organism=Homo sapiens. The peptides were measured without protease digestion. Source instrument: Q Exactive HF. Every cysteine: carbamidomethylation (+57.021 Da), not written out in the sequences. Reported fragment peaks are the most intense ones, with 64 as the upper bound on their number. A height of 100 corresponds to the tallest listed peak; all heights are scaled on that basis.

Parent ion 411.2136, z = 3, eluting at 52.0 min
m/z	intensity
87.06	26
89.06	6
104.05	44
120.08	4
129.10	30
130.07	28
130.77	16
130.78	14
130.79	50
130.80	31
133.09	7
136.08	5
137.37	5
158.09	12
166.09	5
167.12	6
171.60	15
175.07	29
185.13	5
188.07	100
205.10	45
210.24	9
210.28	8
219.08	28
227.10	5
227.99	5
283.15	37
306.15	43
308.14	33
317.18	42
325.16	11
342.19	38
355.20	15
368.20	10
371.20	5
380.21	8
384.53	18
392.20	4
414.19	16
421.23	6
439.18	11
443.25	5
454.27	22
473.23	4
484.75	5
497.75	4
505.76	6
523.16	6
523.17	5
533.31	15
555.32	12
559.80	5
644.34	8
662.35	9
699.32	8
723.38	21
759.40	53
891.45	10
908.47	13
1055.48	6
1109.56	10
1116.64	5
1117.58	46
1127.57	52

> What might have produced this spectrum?
NARMPEKVTW
Match probability: 99%
Alternatives: none close

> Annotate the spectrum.
a1 (87.06); immonium M (104.05); a2 (158.09); b3^2+ (171.60); y1 (205.10); y2 (306.15); b3-17 (325.16); b3 (342.19); internal PEK (355.20); y6-18^2+ (371.20); y6^2+ (380.21); internal PEKV (454.27); b4 (473.23); b9-17^2+ (505.76); y4 (533.31); internal PEKVT (555.32); y5-18 (644.34); y5 (662.35); b6 (699.32); y6 (759.40); b8-18 (908.47); y9 (1117.58)

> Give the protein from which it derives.
Large ribosomal subunit protein eL19 (RPL19, P84098), residues 86 to 95.

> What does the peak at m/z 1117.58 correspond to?
m/z 1117.58 is due to y9, that is, the last 9 residues (ARMPEKVTW), charge 1+.